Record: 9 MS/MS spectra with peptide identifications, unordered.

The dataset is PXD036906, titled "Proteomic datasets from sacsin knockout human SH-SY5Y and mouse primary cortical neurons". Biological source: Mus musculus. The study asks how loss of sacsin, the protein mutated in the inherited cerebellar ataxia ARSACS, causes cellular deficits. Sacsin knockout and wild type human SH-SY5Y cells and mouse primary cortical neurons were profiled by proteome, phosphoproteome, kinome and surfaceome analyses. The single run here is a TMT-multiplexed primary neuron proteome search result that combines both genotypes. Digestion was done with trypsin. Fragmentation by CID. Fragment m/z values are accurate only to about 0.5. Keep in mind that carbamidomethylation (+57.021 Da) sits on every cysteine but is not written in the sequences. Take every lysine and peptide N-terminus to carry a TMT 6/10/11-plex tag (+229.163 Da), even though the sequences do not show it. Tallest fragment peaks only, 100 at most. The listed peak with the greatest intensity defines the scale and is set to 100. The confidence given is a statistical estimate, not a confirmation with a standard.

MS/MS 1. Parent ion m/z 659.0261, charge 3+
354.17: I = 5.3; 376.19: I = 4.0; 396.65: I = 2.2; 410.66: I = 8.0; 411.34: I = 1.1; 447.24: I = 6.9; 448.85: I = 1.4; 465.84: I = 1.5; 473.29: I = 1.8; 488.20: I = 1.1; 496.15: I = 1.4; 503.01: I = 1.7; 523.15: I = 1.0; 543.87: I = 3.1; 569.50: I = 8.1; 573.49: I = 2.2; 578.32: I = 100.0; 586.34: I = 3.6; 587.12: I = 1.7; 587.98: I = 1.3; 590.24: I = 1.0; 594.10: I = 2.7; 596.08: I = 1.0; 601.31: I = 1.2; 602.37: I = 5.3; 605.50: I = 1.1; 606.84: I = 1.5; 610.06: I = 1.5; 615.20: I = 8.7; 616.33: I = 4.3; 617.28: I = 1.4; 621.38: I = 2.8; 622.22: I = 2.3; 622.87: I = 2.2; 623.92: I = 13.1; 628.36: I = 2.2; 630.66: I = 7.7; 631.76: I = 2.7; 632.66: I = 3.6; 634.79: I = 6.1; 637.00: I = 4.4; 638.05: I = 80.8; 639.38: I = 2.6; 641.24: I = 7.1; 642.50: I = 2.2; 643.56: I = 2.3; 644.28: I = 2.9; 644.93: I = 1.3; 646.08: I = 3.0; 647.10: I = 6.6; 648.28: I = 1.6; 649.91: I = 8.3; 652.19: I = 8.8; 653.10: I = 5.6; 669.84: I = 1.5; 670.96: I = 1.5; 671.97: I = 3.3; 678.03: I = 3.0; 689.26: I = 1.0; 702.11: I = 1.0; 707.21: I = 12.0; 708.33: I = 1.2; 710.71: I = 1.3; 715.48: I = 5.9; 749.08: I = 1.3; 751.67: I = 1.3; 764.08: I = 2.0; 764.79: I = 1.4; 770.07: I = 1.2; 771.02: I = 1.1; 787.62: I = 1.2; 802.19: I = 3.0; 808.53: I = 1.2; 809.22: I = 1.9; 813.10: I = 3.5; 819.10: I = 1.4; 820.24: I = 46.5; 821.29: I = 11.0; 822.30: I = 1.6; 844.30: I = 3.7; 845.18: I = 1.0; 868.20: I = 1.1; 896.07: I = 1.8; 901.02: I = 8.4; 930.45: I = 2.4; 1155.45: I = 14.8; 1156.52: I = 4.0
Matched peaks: y_10-H2O++ or y_10-NH3++ (569.50); y_10++ (578.32); b_3 (594.10); y_5 (602.37); b_9++ (630.66); y_11++ (634.79); b_4 (707.21); b_4 isotope (708.33); b_5 (820.24); b_5 isotope (821.29); b_14++ (901.02); y_8 (930.45); y_10 (1155.45); y_10 isotope (1156.52)
Peptide call: GFCLIPQQSINEAIR (99%)
Molecular formula: C84[13C]4H144N23[15N]O25S | Protein match: Glutamate receptor 1 (Gria1, P23818)

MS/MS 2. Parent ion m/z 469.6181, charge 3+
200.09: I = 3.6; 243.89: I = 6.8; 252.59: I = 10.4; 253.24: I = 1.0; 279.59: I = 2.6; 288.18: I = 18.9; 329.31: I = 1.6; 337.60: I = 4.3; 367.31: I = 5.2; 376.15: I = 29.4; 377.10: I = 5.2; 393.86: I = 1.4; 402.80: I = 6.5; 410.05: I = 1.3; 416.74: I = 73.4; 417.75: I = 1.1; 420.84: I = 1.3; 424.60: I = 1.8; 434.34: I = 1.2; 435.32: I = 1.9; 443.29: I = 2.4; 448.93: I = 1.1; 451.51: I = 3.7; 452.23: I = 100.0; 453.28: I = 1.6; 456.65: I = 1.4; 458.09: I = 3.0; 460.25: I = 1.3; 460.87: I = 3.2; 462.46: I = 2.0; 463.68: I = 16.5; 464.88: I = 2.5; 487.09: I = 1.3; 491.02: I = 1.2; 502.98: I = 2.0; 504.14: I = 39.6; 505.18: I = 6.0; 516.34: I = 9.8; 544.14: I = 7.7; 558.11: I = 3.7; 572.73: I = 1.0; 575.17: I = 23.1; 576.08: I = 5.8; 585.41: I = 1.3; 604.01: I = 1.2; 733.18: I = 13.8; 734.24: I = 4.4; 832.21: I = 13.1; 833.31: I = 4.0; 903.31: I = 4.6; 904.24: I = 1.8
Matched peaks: y_2++ (252.59); y_3++ (288.18); y_4++ (337.60); y_1 (376.15); y_1 isotope (377.10); b_5++ (416.74); b_6++ (452.23); b_2-H2O (458.09); prec-H2O+++ (463.68); y_2 (504.14); y_2 isotope (505.18); b_7++ (516.34); y_3-NH3 (558.11); y_3 (575.17); y_3 isotope (576.08); b_4 (733.18); b_4 isotope (734.24); b_5 (832.21); b_5 isotope (833.31); b_6 (903.31); b_6 isotope (904.24)
Peptide call: VFQEVAQK (99%)
Molecular formula: C59[13C]8H109N13[15N]2O17 | Protein match: Arf-GAP with GTPase, ANK repeat and PH domain-containing protein 2 (Agap2, Q3UHD9)

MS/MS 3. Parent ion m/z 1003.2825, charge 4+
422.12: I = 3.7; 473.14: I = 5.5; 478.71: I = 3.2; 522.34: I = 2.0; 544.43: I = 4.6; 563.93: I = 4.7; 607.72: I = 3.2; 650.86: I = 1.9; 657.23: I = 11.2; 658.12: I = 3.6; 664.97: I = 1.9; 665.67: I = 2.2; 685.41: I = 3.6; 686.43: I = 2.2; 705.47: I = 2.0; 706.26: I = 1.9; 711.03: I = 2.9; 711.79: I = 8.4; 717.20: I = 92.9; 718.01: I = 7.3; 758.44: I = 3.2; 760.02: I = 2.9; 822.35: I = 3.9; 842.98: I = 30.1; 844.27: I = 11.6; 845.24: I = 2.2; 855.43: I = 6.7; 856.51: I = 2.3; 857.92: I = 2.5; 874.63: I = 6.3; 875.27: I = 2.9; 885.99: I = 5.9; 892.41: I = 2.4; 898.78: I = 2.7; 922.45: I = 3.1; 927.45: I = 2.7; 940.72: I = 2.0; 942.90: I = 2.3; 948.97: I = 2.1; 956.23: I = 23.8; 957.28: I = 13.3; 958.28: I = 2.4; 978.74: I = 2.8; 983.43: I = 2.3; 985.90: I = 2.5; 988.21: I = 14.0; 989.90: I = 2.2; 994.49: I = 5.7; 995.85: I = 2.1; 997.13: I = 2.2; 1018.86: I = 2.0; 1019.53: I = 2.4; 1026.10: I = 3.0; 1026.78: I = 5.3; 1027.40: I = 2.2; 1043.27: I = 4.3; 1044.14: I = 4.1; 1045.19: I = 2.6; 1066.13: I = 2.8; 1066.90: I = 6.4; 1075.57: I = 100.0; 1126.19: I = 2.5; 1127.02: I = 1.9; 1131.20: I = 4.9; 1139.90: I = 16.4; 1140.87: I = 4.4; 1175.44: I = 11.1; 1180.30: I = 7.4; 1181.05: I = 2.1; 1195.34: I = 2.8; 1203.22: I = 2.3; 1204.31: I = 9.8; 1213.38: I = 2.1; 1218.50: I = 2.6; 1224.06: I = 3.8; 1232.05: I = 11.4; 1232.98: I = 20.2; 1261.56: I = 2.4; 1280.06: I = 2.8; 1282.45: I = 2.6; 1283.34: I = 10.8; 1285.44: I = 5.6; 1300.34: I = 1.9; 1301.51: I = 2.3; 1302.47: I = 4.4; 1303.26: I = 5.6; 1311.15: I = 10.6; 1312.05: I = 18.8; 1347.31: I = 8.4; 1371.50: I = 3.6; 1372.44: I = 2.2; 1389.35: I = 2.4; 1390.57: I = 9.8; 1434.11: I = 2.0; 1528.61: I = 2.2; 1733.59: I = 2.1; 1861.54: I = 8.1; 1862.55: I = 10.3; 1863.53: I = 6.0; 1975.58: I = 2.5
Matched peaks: b_2 (473.14); b_4 (657.23); b_4 isotope (658.12); y_22+++ (717.20); b_5 (842.98); b_6 (956.23); b_6 isotope (957.28); b_7 (1043.27); y_22++ (1075.57); y_23++ (1139.90); y_24++ (1175.44); b_9-H2O (1213.38); y_26++ (1232.05); y_27++ (1282.45); b_10-H2O (1300.34); y_28++ (1311.15); y_13 (1347.31); b_11-H2O (1371.50); b_11 (1389.35); y_30++ (1390.57); y_36++ (1733.59); b_17 (1861.54); b_17 isotope (1862.55)
Peptide call: QDALWISTSSAGTGGAEPPALSPAPASPARPVSPAPGRR (98%)
Molecular formula: C172[13C]4H282N51[15N]O55 | Protein match: Arf-GAP with GTPase, ANK repeat and PH domain-containing protein 2 (Agap2, Q3UHD9)

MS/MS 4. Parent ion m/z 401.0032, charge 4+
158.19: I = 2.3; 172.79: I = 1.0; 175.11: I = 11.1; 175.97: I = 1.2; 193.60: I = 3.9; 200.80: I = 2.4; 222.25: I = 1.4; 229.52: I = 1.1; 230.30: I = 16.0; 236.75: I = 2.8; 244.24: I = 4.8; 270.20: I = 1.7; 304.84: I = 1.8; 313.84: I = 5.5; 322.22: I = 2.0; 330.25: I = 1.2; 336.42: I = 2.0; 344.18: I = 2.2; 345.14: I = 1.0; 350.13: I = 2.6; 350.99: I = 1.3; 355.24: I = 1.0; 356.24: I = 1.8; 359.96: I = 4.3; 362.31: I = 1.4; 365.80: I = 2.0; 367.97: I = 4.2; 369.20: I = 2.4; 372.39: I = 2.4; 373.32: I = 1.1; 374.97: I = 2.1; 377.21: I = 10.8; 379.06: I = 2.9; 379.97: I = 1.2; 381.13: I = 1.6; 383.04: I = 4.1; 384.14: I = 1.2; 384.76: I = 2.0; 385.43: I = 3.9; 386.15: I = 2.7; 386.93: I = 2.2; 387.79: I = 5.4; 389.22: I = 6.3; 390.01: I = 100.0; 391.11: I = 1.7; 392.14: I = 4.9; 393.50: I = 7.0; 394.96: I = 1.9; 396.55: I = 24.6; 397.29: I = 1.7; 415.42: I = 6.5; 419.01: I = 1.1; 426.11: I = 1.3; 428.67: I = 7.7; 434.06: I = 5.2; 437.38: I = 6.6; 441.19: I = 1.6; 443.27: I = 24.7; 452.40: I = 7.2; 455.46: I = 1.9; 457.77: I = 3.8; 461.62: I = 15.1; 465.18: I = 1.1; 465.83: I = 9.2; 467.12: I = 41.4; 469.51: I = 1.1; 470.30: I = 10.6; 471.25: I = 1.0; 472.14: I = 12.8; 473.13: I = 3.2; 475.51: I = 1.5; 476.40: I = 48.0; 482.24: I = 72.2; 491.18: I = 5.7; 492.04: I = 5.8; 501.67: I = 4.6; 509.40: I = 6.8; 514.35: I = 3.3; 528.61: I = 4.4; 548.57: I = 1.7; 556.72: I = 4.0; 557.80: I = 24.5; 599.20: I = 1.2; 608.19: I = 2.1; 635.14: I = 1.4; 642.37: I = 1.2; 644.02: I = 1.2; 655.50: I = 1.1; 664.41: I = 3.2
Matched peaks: y_1 (175.11); prec-H2O++++ (396.55); b_8+++ (443.27); y_6++ (465.83); b_2-NH3 (470.30); b_2-NH3 isotope (471.25); y_4 (472.14); y_4 isotope (473.13); b_9+++ (476.40); y_8++ (557.80)
Peptide call: RTPSTKPTVR (99%)
Molecular formula: C64[13C]8H127N19[15N]2O19 | Protein match: Protein MTSS 2 (Mtss2, Q6P9S0)

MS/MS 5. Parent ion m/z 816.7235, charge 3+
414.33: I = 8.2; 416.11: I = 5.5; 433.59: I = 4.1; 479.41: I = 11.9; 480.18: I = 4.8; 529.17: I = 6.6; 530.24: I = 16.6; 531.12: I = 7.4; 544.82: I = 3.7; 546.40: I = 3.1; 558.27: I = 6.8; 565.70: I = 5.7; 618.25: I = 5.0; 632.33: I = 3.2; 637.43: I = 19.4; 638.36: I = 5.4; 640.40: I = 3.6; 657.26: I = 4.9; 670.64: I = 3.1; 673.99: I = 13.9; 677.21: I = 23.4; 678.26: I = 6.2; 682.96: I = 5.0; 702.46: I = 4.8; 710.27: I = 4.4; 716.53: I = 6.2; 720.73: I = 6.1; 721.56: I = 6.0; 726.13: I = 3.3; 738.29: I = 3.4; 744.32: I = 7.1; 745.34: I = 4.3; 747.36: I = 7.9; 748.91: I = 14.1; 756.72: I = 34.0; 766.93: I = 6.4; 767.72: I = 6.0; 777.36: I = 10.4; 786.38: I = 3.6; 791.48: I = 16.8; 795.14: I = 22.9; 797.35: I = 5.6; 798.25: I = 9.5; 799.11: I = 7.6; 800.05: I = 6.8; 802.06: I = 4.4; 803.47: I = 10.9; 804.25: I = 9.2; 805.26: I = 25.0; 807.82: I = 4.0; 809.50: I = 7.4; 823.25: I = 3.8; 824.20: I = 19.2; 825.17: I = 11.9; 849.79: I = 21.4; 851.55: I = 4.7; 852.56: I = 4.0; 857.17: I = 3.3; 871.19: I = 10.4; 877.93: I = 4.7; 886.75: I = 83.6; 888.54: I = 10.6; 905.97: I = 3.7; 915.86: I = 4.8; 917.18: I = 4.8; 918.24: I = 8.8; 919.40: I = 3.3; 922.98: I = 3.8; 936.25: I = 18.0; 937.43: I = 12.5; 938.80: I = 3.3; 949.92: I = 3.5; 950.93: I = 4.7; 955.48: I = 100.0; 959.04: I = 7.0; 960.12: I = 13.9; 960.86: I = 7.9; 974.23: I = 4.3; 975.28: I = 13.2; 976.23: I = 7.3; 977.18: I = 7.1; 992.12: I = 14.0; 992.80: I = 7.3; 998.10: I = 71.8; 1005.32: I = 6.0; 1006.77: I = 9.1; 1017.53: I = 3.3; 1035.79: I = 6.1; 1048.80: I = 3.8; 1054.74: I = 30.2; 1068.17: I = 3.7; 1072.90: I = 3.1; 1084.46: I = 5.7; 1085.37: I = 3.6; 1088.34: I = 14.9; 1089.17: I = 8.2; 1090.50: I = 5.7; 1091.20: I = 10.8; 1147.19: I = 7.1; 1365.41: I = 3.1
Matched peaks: y_3 (416.11); y_4 (530.24); y_4 isotope (531.12); b_4 (558.27); y_5 (677.21); y_5 isotope (678.26); b_13++ (756.72); y_6 (824.20); y_6 isotope (825.17); b_15++ (886.75); y_15++ (888.54); b_16++ (960.12); y_8 (1084.46); y_8 isotope (1085.37); b_9 (1091.20)
Peptide call: AGTVDEDSSGSEFLFFNFLH (90%)
Molecular formula: C109[13C]4H159N24[15N]O36 | Protein match: Cadherin EGF LAG seven-pass G-type receptor 2 (Celsr2, Q9R0M0)

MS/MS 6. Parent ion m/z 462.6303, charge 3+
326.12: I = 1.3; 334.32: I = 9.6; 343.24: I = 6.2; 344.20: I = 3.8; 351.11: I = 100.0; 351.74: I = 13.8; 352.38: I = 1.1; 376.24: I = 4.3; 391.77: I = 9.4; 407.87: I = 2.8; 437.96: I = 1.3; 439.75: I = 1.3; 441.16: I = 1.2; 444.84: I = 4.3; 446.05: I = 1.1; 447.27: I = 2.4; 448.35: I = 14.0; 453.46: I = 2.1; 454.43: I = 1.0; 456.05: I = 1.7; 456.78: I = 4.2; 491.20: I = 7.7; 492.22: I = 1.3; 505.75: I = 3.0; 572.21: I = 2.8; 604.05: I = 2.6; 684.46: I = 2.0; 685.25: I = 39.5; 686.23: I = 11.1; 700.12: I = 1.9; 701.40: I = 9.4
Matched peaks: b_5-H2O++ (334.32); b_5++ (343.24); y_4++ (351.11); y_1 (376.24); b_6++ (391.77); y_5++ (407.87); b_7++ (448.35); prec-H2O+++ (456.78); y_2 (491.20); y_2 isotope (492.22); b_8++ (505.75); b_4 (572.21); b_5 (685.25); b_5 isotope (686.23); y_4 (701.40)
Peptide call: VAATIPLDK (99%)
Molecular formula: C58[13C]8H114N12[15N]2O17 | Protein match: Protocadherin Fat 3 (Fat3, Q8BNA6)

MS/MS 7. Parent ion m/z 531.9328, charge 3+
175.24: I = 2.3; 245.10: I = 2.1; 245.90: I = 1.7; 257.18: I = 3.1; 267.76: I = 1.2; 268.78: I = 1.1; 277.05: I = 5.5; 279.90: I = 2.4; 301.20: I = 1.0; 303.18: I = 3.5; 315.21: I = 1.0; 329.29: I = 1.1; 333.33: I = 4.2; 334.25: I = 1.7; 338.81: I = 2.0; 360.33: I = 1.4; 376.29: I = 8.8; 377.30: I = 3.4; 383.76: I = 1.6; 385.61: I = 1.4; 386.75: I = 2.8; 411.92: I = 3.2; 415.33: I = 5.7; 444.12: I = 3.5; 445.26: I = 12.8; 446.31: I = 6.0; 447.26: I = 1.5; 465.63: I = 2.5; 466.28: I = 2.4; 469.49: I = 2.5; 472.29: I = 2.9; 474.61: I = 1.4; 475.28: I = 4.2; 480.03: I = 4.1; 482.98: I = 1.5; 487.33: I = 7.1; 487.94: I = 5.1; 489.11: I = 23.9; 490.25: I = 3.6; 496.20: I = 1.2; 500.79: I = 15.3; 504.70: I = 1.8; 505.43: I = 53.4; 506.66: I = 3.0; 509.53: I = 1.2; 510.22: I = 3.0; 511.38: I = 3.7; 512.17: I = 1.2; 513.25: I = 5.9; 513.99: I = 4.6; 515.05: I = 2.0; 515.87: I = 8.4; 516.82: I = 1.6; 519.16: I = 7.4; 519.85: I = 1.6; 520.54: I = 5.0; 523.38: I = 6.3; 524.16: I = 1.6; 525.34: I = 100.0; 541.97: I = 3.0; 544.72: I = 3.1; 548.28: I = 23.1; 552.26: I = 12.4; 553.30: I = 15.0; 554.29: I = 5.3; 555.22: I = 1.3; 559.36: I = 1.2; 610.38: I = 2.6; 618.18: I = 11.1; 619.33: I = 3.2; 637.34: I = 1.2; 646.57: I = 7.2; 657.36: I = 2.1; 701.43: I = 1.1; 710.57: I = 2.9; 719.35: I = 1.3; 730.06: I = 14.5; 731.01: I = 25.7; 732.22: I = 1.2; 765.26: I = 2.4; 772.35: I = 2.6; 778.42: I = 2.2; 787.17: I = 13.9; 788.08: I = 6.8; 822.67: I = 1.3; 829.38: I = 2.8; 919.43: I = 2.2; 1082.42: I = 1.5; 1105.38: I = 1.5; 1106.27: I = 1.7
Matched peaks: y_1 (175.24); y_2 (303.18); b_5++ (386.75); y_6++ (411.92); b_6++ (415.33); y_7++ (469.49); y_3 or b_7++ (489.11); b_3-H2O (511.38); y_4 or y_10++ (618.18); b_4 (657.36); b_10++ (710.57); y_5 (765.26); b_5 (772.35); b_6 (829.38)
Peptide call: EIGQDGFEWQR (90%)
Molecular formula: C68[13C]4H105N18[15N]O22

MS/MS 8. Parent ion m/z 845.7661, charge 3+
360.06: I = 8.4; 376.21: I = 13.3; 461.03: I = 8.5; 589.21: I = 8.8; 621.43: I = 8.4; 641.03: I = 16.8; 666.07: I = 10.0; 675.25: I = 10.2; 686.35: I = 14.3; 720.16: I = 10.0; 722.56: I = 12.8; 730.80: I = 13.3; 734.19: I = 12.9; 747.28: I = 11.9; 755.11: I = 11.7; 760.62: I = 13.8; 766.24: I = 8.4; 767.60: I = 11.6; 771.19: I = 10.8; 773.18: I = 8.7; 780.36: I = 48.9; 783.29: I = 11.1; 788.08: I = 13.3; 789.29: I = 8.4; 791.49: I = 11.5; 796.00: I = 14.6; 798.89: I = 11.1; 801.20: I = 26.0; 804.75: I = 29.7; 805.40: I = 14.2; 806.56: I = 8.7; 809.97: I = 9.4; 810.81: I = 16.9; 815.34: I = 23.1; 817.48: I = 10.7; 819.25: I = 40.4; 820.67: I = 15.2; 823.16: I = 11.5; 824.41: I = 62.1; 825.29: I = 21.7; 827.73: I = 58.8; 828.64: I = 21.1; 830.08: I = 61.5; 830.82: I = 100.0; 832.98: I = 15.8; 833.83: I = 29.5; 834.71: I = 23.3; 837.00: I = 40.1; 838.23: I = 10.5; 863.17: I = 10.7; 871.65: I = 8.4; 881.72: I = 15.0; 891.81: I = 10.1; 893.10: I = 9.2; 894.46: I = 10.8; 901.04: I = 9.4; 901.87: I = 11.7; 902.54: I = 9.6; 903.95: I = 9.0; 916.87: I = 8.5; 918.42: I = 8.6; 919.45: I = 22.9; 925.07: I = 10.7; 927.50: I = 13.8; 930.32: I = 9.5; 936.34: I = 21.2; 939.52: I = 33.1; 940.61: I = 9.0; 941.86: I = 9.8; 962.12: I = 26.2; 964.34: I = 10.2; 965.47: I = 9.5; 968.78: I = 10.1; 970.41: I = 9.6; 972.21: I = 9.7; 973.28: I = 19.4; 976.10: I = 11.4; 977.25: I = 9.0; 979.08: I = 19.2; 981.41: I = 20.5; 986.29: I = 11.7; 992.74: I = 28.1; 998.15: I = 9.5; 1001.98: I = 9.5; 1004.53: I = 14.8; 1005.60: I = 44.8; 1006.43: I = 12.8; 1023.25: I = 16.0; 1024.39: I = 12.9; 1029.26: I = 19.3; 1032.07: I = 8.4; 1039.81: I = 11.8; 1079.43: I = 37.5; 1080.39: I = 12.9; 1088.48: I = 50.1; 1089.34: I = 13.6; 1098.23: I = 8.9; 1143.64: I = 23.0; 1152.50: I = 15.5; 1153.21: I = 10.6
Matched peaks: y_3 (360.06); b_11++ (780.36); b_12++ (837.00); b_16-H2O++ (1079.43); b_16++ (1088.48)
Peptide call: QPWFQLSNTEVIECITQGR (90%)
Molecular formula: C109[13C]4H176N29[15N]O34S | Protein match: NT-3 growth factor receptor (Ntrk3, Q6VNS1)

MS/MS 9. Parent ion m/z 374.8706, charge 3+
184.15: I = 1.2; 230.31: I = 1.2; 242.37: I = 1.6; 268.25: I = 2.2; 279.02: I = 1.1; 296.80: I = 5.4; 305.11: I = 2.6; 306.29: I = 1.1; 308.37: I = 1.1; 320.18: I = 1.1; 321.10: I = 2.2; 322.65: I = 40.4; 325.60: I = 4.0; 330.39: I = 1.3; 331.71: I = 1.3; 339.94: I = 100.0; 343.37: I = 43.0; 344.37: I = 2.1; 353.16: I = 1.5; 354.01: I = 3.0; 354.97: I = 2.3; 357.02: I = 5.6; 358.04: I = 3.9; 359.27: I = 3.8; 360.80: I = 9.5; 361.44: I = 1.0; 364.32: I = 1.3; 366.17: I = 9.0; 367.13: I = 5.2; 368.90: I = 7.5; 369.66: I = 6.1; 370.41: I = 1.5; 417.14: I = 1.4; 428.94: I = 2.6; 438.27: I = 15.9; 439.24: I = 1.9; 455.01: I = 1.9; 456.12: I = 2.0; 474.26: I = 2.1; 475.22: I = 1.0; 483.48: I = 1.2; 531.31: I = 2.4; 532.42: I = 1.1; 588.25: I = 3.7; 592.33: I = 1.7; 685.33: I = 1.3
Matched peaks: b_3++ (268.25); b_4++ (296.80); y_8++ (343.37); b_2 (438.27); b_2 isotope (439.24); y_5 (474.26); y_6 (531.31); y_6 isotope (532.42); y_7 (588.25)
Peptide call: HAPGGGGGQR (99%)
Molecular formula: C43[13C]4H76N17[15N]O14 | Protein match: RNA-binding protein 15 (Rbm15, Q0VBL3)